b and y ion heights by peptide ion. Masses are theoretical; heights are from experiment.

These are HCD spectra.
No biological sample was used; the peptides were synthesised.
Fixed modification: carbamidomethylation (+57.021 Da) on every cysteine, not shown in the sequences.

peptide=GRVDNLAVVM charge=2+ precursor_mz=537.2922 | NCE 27
150.058 19 y1
249.127 33 y2
328.180 3 b6^2+
348.195 1 y3
363.698 15 b7^2+
413.233 12 b8^2+
428.225 2 b4
462.767 5 b9^2+
542.268 1 b5
655.352 7 b6
726.389 47 b7
825.458 100 b8
924.526 20 b9

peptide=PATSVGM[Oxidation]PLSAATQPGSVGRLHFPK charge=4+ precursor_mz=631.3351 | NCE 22
147.113 1 y1
169.097 3 b2
244.166 5 y2
270.145 3 b3
357.177 2 b4
391.234 1 y3
398.896 1 y11^3+
456.245 4 b5
475.265 1 y13^3+
498.944 2 y14^3+
513.267 14 b6
522.623 1 y15^3+
549.314 1 y10^2+
551.634 3 y16^3+
597.841 23 y11^2+
621.679 53 y18^3+
660.302 44 b7
661.870 7 y12^2+
670.691 4 y19^3+
712.394 19 y13^2+
722.721 1 y21^3+
747.912 21 y14^2+
757.355 1 b8
783.431 28 y15^2+
785.414 2 y23^3+
826.947 100 y16^2+
870.439 3 b9
883.489 3 y17^2+
932.015 17 y18^2+
957.471 1 b10
1028.508 2 b11
1099.545 1 b12
1194.674 1 y11

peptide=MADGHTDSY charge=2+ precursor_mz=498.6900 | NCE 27
182.081 50 y1
203.085 36 b2
269.113 14 y2
408.153 10 b8^2+
794.295 88 y7
865.332 100 y8

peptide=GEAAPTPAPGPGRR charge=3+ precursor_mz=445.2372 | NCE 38
175.119 21 y1
187.071 100 b2
243.151 2 y4^2+
258.108 57 b3
271.662 2 y5^2+
320.188 74 y6^2+
329.146 3 b4
331.220 1 y2
355.706 14 y7^2+
388.242 1 y3
404.233 94 y8^2+
454.757 21 y9^2+
485.294 4 y4
503.283 38 y10^2+
538.802 11 y11^2+
542.316 5 y5
574.320 14 y12^2+
639.369 29 y6
710.406 6 y7
807.458 19 y8
908.506 2 y9
1005.559 1 y10

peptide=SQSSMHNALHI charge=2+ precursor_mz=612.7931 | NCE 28
132.102 5 y1
216.098 77 b2
269.161 85 y2
303.130 13 b3
382.245 11 y3
453.282 6 y4
461.732 8 y8^2+
505.248 36 y9^2+
547.246 93 b10^2+
567.325 15 y5
569.277 8 y10^2+
658.261 15 b6
704.384 38 y6
843.341 30 b8
922.456 34 y8
956.425 100 b9
1009.488 91 y9

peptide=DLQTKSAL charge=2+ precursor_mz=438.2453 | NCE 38
132.102 100 y1
229.118 47 b2
290.171 6 y3
357.177 10 b3
418.266 44 y4
458.225 5 b4
519.314 29 y5
647.372 5 y6
673.352 3 b6

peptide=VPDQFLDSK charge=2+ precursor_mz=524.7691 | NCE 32
147.113 5 y1
197.128 5 b2
234.145 47 y2
305.166 1 y5^2+
312.155 2 b3
349.172 8 y3
369.195 1 y6^2+
426.709 1 y7^2+
440.214 2 b4
462.256 7 y4
475.235 100 y8^2+
587.282 2 b5
609.324 11 y5
737.383 10 y6
815.393 7 b7
852.410 27 y7
902.425 1 b8
949.463 21 y8

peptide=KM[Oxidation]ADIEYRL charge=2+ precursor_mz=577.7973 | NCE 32
132.102 2 y1
276.138 10 b2
288.203 3 y2
347.175 2 b3
451.266 40 y3
462.202 6 b4
512.250 4 b8^2+
513.750 3 y8^2+
575.286 2 b5
580.309 24 y4
693.393 46 y5
704.328 5 b6
808.420 30 y6
867.392 1 b7
879.457 100 y7
1026.492 35 y8

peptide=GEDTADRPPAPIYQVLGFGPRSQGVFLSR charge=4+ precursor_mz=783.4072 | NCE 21
175.119 1 y1
187.071 17 b2
302.098 11 b3
403.146 12 b4
421.686 1 b8^2+
470.212 2 b9^2+
474.183 7 b5
505.731 9 b10^2+
507.616 1 y14^3+
522.303 1 y4
540.639 1 y15^3+
554.257 11 b11^2+
573.823 8 y10^2+
583.325 2 y16^3+
589.210 2 b6
602.333 19 y11^2+
610.799 15 b12^2+
637.679 10 y17^3+
675.867 16 y12^2+
692.331 17 b13^2+
704.378 92 y13^2+
707.725 38 y19^3+
745.311 8 b7
756.360 32 b14^2+
760.920 100 y14^2+
796.106 7 y22^3+
805.894 46 b15^2+
810.454 39 y15^2+
848.140 5 y23^3+
862.436 20 b16^2+
874.484 27 y16^2+
886.482 19 y24^3+
890.947 6 b17^2+
910.161 17 y25^3+
943.843 13 y26^3+
956.015 25 y17^2+
964.481 4 b18^2+
982.186 29 y27^3+
992.992 1 b19^2+
1010.454 23 b10
1061.084 10 y19^2+
1096.602 1 y20^2+
1220.591 7 b12
1383.654 2 b13
1511.713 1 b14
1610.781 1 b15

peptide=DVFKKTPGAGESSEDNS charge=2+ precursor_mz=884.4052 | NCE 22
215.103 6 b2
220.093 2 y2
335.120 2 y3
362.171 7 b3
464.162 2 y4
490.266 3 b4
551.194 4 y5
609.312 2 b12^2+
618.361 20 b5
638.226 7 y6
652.828 3 b13^2+
703.823 13 y14^2+
717.349 22 b14^2+
719.409 46 b6
774.862 100 b15^2+
777.358 33 y15^2+
816.461 2 b7
824.290 8 y8
826.892 25 y16^2+
831.884 53 b16^2+
873.483 3 b8
895.328 3 y9
944.520 8 b9
952.349 4 y10
1001.541 2 b10
1049.402 44 y11
1130.584 10 b11
1150.449 10 y12
1217.616 3 b12
1278.544 9 y13
1304.648 2 b13
1406.639 2 y14

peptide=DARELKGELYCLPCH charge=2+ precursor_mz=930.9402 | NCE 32
156.077 100 y1
316.107 14 y2
343.172 6 b3
413.160 85 y3
472.215 6 b4
526.244 5 y4
585.299 7 b5
668.322 6 b11^2+
686.275 6 y5
713.394 8 b6
873.427 15 y14^2+
899.458 8 b8
1012.542 8 b9
1175.605 12 b10
1448.720 14 b12

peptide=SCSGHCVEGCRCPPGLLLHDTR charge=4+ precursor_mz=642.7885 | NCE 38
175.119 19 y1
248.070 10 b2
264.630 39 y4^2+
276.167 100 y2
321.172 10 y5^2+
391.194 23 y3
484.174 6 b12^3+
528.253 50 y4
529.182 6 b5
559.819 5 y10^2+
641.337 36 y5
645.742 3 b11^2+
689.213 8 b6
725.758 13 b12^2+
754.421 12 y6
774.284 6 b13^2+
788.281 5 b7
826.411 7 y14^2+
851.321 35 b15^2+
890.933 9 y15^2+
907.863 16 b16^2+
917.324 4 b8
924.526 4 y8
940.467 5 y16^2+
964.405 4 b17^2+
1020.482 10 y17^2+

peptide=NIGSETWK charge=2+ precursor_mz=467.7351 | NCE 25
147.113 2 y1
228.134 15 b2
285.156 1 b3
333.192 3 y2
410.714 3 y7^2+
434.240 2 y3
563.282 2 y4
650.314 5 y5
707.336 100 y6
820.420 3 y7

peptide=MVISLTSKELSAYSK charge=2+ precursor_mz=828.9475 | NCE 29
147.113 37 y1
231.116 52 b2
234.145 34 y2
344.200 12 b3
397.208 12 y3
431.232 14 b4
468.245 8 y4
613.835 11 y11^2+
657.351 41 y12^2+
668.361 12 y6
713.893 82 y13^2+
732.396 11 b7
797.404 100 y7
1012.531 38 y9
1113.579 62 y10
1313.695 35 y12
1426.779 11 y13